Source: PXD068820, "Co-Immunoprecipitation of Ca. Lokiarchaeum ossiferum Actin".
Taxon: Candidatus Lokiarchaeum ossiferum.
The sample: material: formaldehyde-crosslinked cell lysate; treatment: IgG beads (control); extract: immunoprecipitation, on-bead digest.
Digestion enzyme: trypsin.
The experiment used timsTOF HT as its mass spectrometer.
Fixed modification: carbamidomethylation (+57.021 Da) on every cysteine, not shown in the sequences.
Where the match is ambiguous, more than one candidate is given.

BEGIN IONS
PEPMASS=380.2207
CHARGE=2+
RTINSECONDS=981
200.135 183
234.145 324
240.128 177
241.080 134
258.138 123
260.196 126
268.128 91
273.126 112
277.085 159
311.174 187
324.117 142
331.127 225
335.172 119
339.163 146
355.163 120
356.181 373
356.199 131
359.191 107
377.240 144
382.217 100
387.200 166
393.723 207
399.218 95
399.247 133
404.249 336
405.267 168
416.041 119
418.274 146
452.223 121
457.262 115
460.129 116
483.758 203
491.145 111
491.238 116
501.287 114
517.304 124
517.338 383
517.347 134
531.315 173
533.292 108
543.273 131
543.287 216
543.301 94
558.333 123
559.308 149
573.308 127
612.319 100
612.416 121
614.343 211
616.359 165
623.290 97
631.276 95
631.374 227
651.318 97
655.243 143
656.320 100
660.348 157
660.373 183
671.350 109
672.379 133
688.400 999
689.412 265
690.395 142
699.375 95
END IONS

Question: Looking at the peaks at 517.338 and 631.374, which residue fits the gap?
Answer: Gap: 114.036 | Match: asparagine (N) | Residue mass: 114.043

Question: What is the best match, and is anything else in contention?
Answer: AGNLAVSK - very high, 98%

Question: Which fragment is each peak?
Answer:
234.145: y2+
404.249: y4+
517.338: y5+
631.374: y6+
688.400: y7+
356.199: b4+
614.343: y6-NH3+
339.163: b4-NH3+

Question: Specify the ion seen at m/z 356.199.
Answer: That's b4+ at m/z 356.199, in other words the first 4 residues (AGNL), charge 1+.

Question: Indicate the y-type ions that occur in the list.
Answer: y2, y4, y5, y6 and y7.

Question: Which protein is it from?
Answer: 50S ribosomal protein L15e (NEF87_002827, A0ABY6HUK7), residues 87 to 94.

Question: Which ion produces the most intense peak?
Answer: What appears at m/z 688.400 is y7+, namely the last 7 residues (GNLAVSK), charge 1+.